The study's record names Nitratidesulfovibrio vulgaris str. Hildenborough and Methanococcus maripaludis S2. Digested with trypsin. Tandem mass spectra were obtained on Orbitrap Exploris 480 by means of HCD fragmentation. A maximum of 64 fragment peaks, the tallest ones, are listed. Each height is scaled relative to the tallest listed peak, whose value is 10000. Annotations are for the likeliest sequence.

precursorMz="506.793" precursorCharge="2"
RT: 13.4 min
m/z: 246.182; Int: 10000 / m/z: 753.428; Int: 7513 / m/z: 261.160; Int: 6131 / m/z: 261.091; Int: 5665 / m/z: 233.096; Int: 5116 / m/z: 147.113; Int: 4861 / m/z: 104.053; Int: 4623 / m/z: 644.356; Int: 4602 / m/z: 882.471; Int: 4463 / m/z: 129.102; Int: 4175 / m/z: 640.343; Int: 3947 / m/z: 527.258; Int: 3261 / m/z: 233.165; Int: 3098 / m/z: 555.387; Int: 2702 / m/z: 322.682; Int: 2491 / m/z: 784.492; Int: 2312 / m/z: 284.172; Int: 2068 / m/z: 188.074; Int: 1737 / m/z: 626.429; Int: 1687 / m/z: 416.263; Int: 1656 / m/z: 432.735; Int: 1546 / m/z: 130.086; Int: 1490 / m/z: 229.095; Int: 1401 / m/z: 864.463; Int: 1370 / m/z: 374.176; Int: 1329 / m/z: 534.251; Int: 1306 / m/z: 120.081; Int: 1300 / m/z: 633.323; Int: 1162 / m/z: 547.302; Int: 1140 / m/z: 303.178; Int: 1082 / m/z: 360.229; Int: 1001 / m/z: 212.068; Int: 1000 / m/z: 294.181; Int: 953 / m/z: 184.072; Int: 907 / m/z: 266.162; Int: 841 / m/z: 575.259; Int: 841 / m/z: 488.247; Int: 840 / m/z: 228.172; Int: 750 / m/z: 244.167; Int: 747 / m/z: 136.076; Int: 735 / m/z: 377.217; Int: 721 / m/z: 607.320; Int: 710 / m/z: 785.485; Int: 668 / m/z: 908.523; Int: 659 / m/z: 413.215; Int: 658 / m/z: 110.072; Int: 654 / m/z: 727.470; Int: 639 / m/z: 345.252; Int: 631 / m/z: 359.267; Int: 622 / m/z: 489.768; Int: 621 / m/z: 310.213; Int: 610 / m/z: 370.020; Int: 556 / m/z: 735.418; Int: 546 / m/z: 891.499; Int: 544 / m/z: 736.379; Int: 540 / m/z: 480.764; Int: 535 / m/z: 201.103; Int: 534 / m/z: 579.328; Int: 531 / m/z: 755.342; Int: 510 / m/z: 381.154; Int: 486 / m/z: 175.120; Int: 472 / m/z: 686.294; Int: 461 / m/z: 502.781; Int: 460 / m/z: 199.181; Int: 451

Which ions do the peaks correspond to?
147.113 is y1 +K | 246.182 is y2 +V | 345.252 is y3 +V | 555.387 is y5 +PI | 626.429 is y6 +A | 727.470 is y7 +T | 784.492 is y8 +G | 229.095 is b2 +NN | 129.102 is y1-18 | 130.086 is y1-17 | 228.172 is y2-18 | 212.068 is b2-17 | 310.213 is int PIV

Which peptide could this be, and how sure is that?
NNGTAPIVVK - high, 99%
Likely also present: MELINEHK/2 at m/z 507.26, with 261.091 is b2 | 284.172 is y2 | 374.176 is b3 | 413.215 is y3 | 527.258 is y4 | 640.343 is y5 | 753.428 is y6 | 882.471 is y7